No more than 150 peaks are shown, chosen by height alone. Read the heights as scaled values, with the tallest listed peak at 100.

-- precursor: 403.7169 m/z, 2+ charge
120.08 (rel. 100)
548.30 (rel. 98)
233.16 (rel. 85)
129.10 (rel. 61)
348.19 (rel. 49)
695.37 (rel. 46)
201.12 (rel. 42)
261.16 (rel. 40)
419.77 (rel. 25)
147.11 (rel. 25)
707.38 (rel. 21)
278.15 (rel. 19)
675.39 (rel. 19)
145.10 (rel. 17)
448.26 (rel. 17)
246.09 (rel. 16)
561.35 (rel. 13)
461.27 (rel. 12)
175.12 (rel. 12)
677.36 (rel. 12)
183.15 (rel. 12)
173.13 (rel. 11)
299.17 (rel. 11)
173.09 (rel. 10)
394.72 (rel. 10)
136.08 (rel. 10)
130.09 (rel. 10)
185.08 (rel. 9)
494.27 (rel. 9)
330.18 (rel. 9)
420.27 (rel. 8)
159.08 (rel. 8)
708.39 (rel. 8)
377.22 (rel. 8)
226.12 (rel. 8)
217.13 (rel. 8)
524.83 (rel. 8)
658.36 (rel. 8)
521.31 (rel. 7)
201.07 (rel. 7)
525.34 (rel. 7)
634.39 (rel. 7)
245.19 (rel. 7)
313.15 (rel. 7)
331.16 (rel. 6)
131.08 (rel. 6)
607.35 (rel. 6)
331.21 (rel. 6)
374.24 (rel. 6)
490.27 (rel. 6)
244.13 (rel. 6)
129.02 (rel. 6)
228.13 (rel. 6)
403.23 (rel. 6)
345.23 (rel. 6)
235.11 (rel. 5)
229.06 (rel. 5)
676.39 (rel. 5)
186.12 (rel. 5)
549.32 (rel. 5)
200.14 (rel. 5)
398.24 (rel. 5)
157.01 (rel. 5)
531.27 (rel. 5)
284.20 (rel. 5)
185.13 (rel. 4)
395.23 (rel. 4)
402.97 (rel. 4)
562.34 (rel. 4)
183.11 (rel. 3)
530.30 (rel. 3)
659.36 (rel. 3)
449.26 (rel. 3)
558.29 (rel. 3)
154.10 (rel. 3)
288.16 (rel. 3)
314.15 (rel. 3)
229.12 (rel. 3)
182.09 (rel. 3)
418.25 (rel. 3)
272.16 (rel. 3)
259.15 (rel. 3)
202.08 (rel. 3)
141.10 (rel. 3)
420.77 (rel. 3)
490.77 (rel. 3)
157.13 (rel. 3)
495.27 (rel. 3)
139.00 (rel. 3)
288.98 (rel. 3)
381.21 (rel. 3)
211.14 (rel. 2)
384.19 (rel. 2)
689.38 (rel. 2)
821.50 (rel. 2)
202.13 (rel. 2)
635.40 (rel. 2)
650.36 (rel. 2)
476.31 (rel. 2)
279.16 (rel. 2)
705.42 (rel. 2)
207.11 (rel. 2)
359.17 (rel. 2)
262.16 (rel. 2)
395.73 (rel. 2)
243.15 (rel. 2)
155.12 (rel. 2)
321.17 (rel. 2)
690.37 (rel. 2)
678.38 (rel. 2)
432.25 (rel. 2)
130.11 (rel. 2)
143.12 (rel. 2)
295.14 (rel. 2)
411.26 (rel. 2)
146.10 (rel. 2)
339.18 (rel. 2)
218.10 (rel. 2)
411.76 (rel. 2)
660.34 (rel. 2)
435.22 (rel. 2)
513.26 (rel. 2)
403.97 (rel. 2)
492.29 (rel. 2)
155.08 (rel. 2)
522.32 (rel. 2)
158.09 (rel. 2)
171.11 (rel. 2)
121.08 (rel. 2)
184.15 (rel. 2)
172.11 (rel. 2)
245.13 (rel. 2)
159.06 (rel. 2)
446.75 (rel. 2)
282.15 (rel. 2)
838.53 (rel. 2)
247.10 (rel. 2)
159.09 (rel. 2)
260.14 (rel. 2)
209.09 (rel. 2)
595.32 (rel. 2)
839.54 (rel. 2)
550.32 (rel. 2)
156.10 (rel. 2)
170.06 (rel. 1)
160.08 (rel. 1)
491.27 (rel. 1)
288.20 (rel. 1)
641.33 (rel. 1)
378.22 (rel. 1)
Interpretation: MNIAVMK
Assignment confidence: 0.90
Calculated monoisotopic mass: 805.4190 Da
Matched intensity: 17%
Bond coverage: 6 of 6
Source protein: C1q domain-containing protein (LOC127368403, A0A8C4E9R9)
Order not fixed by the main ion series: none
Fragment ions:
129.10 → y1-H2O
130.09 → y1-NH3
130.11 → y1-H2O 13C
147.11 → y1
218.10 → a2
229.06 → b2-NH3
246.09 → b2
247.10 → b2 13C
260.14 → y2-H2O
278.15 → y2
279.16 → y2 13C
359.17 → b3
377.22 → y3
378.22 → y3 13C
448.26 → y4
449.26 → y4 13C
658.36 → y6-NH3
675.39 → y6
676.39 → y6 13C

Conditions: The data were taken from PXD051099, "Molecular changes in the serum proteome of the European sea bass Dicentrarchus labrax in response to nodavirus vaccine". Material from Dicentrarchus labrax was analysed. Experimental condition: material: blood serum. Protease: trypsin. For these measurements the instrument was Orbitrap Exploris 480.